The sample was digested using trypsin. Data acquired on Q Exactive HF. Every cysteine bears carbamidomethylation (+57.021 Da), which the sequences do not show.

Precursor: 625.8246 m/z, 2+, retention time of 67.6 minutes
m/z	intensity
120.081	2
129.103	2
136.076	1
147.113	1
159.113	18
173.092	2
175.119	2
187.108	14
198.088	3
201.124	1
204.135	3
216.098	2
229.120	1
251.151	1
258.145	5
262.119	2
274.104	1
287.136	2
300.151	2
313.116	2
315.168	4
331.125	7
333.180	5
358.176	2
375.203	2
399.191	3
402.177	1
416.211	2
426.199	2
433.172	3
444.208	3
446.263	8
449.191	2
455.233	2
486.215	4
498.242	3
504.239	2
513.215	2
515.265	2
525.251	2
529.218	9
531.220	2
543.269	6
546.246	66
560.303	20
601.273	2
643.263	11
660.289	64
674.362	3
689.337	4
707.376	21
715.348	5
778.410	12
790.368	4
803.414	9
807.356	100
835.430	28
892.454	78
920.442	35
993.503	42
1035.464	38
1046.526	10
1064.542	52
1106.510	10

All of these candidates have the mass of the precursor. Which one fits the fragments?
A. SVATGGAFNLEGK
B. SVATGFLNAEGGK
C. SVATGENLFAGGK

Best fit: A
Compare the matched b and y ions: 14 for A, 9 for B and 9 for C.

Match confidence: 0.99
Annotated peaks: 147.113 = y1, 204.135 = y2, 333.180 = y3, 446.263 = y4, 560.303 = y5, 707.376 = y6, 778.410 = y7, 835.430 = y8, 892.454 = y9, 993.503 = y10, 1064.542 = y11, 187.108 = b2, 258.145 = b3, 416.211 = b5, 129.103 = y1-H2O, 315.168 = y3-H2O, 1046.526 = y11-H2O, 159.113 = a2, 173.092 = internal AT, 198.088 = internal TGG-H2O, 216.098 = internal TGG, 262.119 = internal FN, 287.136 = internal ATGG, 375.203 = internal FNL, 120.081 = imm. F